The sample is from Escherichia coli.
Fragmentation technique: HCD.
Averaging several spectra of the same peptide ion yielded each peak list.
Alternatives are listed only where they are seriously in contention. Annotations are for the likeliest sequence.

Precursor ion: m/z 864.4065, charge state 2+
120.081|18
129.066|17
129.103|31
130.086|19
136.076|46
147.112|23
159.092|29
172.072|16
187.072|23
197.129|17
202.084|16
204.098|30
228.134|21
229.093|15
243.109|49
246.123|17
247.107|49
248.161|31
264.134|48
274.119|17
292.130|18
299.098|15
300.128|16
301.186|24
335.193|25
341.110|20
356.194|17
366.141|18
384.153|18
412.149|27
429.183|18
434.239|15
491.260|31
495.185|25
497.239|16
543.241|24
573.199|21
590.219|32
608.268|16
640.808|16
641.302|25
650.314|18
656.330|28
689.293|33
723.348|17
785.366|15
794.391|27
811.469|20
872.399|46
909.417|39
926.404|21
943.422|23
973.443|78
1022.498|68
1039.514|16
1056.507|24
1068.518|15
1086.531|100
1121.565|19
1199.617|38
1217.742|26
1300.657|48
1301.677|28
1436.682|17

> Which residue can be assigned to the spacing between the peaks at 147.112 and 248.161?
The distance between the peaks is 101.049, which fits the residue mass of threonine (T), 101.048.

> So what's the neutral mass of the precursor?
From (m/z − 1.00728) × 2 we get 1726.798 Da.

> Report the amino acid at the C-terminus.
Lysine, written K.

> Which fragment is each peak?
- 147.112: y_1
- 248.161: y_2
- 434.239: y_3
- 491.260: y_4
- 723.348: y_6
- 794.391: y_7
- 909.417: y_8
- 1022.498: y_9
- 1121.565: y_10
- 1436.682: y_13
- 292.130: b_2
- 129.103: y_1-18
- 130.086: y_1-17
- 274.119: b_2-18
- 590.219: b_5-17
- 689.293: b_6-17
- 264.134: a_2
- 136.076: imm. Y
- 159.092: imm. W

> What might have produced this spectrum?
QYSNNVLDATMGWTK, confident

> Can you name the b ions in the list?
b2.